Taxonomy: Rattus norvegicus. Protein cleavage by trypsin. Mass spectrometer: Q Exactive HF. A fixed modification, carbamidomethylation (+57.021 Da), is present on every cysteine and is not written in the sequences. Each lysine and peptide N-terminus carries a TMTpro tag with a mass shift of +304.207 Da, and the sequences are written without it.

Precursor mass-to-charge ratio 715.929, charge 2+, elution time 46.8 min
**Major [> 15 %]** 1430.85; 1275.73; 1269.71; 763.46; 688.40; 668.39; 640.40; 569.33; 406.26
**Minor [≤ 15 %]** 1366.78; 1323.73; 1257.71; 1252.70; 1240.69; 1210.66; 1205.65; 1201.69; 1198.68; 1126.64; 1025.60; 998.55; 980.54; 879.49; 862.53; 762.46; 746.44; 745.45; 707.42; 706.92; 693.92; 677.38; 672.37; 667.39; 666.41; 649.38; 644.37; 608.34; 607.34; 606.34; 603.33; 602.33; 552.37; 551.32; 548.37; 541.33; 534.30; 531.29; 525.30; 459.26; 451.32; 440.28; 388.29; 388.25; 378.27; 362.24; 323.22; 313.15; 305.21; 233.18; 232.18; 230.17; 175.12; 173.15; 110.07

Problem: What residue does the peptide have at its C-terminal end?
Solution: Lysine (K).

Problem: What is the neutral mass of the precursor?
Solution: 1429.843 Da, found by subtracting 1.00728 from the m/z and multiplying the difference by 2.

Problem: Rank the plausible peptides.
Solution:
- TYVPNTK 0.99

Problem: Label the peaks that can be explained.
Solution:
  451.32 y1 +K
  552.37 y2 +T
  666.41 y3 +N
  763.46 y4 +P
  862.53 y5 +V
  1025.60 y6 +Y
  406.26 b1 +T
  569.33 b2 +Y
  668.39 b3 +V
  879.49 b5 +PN
  980.54 b6 +T
  649.38 y3-NH3
  745.45 y4-H2O
  746.44 y4-NH3
  551.32 b2-H2O
  378.27 a1
  541.33 a2
  640.40 a3
  706.92 precursor-H2O 2+
  707.42 precursor-NH3 2+
  1430.85 precursor
  313.15 int. PNT
  305.21 intact tag

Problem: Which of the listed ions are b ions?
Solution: b1, b2, b3, b5 and b6.

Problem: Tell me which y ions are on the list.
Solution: y1, y2, y3, y4, y5 and y6.

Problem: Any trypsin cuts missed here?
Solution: No site was missed.

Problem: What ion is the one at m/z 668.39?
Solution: The ion b3 accounts for m/z 668.39: the first 3 residues (TYV), charge 1+.